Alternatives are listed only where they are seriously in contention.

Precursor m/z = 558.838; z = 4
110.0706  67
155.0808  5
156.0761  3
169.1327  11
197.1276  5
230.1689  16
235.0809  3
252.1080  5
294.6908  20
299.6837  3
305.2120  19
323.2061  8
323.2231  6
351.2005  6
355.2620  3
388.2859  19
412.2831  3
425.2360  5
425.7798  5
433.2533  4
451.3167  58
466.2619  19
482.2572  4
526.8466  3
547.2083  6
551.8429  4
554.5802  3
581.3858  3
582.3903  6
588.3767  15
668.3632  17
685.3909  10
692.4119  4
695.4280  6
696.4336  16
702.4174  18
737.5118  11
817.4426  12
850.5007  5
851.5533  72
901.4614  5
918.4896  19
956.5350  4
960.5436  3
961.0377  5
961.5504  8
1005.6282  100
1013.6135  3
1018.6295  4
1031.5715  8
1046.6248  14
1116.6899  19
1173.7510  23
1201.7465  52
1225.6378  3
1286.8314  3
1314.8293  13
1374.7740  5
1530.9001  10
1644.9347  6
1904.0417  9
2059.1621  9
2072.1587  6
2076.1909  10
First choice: [TMTpro]-K[TMTpro]NPGPVITDNHK[TMTpro]
Confidence: almost certain
Close rivals: none
Theoretical neutral mass: 2231.3208 Da
Backbone bonds with an ion: 10 of 11
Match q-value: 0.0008
Precursor neutral mass: 2231.323 Da
Order not shown by the fragments: P3-G4
Peak identities: {"110.0706": "immonium H", "155.0808": "int PG", "169.1327": "int PV-CO", "197.1276": "int PV", "252.1080": "int NH", "294.6908": "y2++", "305.2120": "intact tag", "351.2005": "int PGPV", "451.3167": "y1", "551.8429": "b5++", "554.5802": "p-NH3++++", "588.3767": "y2", "685.3909": "y3-NH3", "702.4174": "y3", "737.5118": "b1", "817.4426": "y4", "851.5533": "b2", "901.4614": "y5-NH3", "918.4896": "y5", "1005.6282": "b4", "1031.5715": "y6", "1173.7510": "a6", "1201.7465": "b6", "1286.8314": "a7", "1314.8293": "b7", "1530.9001": "b9", "1644.9347": "b10"}

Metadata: Proteolytic enzyme: trypsin. The peptides were measured on Orbitrap Exploris 480. Where isotope peaks gave a fragment's charge, it was converted to its singly charged m/z.